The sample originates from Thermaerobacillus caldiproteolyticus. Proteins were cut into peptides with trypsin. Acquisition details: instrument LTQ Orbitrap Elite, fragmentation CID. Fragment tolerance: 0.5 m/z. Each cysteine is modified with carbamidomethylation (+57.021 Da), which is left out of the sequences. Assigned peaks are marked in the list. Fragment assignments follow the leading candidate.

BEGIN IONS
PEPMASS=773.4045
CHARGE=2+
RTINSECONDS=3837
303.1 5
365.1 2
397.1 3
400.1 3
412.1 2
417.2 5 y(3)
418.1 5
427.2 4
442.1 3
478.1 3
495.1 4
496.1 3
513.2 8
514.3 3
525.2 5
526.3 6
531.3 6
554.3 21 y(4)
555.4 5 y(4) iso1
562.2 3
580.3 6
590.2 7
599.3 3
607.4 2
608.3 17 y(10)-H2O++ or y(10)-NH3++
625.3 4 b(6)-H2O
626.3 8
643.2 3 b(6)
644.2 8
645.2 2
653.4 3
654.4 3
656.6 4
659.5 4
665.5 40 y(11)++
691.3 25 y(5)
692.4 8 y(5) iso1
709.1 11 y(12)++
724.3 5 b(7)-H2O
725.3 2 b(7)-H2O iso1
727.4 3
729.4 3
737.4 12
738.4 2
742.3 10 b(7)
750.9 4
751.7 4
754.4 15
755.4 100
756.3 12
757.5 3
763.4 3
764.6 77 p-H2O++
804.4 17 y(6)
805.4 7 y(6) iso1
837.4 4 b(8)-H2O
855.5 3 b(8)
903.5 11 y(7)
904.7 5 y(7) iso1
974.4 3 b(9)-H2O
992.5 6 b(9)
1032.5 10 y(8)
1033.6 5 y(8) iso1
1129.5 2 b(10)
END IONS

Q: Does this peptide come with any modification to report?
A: Negative.

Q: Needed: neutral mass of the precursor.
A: By the relation M = (m/z − 1.00728) × 2, M is 1544.794 Da.

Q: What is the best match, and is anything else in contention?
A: ESPSLEVIHHLER - 99%

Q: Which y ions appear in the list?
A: y3, y4, y5, y6, y7, y8, y11 and y12.

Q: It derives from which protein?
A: UDP-N-acetyl-D-mannosaminuronic acid dehydrogenase (HNR31_001327, A0A7V9Z5R6), residues 325 to 337.